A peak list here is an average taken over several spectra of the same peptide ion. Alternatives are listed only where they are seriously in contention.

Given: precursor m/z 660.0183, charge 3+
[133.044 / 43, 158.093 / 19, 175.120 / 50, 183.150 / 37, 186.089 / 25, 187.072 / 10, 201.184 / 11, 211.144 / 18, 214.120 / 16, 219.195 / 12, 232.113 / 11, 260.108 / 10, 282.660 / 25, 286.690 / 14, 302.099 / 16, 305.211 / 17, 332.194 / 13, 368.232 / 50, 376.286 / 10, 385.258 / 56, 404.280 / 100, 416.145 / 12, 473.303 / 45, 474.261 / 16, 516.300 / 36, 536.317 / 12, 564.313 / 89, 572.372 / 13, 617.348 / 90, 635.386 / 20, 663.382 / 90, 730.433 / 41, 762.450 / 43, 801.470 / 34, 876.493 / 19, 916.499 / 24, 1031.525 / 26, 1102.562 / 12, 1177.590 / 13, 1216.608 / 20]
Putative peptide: (itraq8)-VC(cam)VVNADDALTMPIR
Confidence: confident, 99%
Not ruled out: none close
Formula: C77[13C]7H144N23[15N]O26S2 | Monoisotopic mass: 1977.0330 Da | Bond coverage: 13 of 14 | Protein: UDP-N-acetylmuramoylalanine--D-glutamate ligase (murD, P14900) | Protein's organism: Escherichia coli | Residues whose order the peaks leave open: P13-I14
Peaks accounted for:
[133.044 / 43 [Imm-C(cam)], 158.093 / 19 [y1-NH3+], 175.120 / 50 [y1+], 183.150 / 37 [PI-CO internal], 186.089 / 25 [NA internal], 187.072 / 10 [AD internal], 201.184 / 11 [n/a], 211.144 / 18 [PI internal], 214.120 / 16 [VN internal], 219.195 / 12 [n/a], 232.113 / 11 [C(cam)V-CO internal], 260.108 / 10 [C(cam)V internal], 282.660 / 25 [n/a], 286.690 / 14 [n/a], 302.099 / 16 [ADD internal], 305.211 / 17 [intact tag], 332.194 / 13 [n/a], 368.232 / 50 [y3-NH3+], 376.286 / 10 [a1+], 385.258 / 56 [y3+], 404.280 / 100 [b1+], 416.145 / 12 [NADD internal], 473.303 / 45 [n/a], 474.261 / 16 [n/a], 516.300 / 36 [y4+], 536.317 / 12 [a2+], 564.313 / 89 [b2+], 572.372 / 13 [n/a], 617.348 / 90 [y5+], 635.386 / 20 [a3+], 663.382 / 90 [b3+], 730.433 / 41 [y6+], 762.450 / 43 [b4+], 801.470 / 34 [y7+], 876.493 / 19 [b5+], 916.499 / 24 [y8+], 1031.525 / 26 [y9+], 1102.562 / 12 [y10+], 1177.590 / 13 [b8+], 1216.608 / 20 [y11+]]

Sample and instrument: organism=Escherichia coli. The peptide ions were fragmented by HCD.